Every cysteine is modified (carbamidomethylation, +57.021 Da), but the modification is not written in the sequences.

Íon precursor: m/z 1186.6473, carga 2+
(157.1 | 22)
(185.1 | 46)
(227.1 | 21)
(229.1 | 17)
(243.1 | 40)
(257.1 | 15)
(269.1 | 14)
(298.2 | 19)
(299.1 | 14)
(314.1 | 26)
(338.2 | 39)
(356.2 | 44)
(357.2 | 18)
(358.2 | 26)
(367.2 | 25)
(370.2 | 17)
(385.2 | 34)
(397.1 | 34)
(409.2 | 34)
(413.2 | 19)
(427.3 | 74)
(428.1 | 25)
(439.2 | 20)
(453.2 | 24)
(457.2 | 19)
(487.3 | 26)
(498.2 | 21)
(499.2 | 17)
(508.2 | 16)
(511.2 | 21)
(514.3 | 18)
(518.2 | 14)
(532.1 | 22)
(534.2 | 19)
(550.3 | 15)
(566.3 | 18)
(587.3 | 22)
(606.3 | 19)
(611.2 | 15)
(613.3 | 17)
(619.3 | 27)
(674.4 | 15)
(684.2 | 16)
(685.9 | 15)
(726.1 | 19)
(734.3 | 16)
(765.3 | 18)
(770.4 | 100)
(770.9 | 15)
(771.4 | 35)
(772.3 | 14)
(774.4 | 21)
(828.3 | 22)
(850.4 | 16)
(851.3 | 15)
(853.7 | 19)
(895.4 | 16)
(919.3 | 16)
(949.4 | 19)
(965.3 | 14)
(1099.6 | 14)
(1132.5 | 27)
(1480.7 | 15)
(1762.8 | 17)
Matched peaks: y4 = 487.3; y7 +PSV = 770.4; b2 +EL = 243.1; b3 +L = 356.2; b4 +A = 427.3; b3-H2O = 338.2; b4-H2O = 409.2; b4 isotope = 428.1
Assignment: ELLAIAPSVTFVCSNPSVLNLK
Confidence: strong, 90%
PTMs: only the fixed ones
Calculated monoisotopic mass: 2371.2821 Da
Mass error: -0.9 ppm
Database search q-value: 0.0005
Precursor neutral mass: 2371.280 Da
Stretches of unproven order: E1-L2, I5-N15, P16-V18, L19-K22

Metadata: Sample: Trichodesmium erythraeum IMS101. The sample: strain: IMS101. The proteins were cleaved with trypsin. Source instrument: Orbitrap Fusion. Low-resolution MS/MS; allow 0.5 m/z on fragment masses.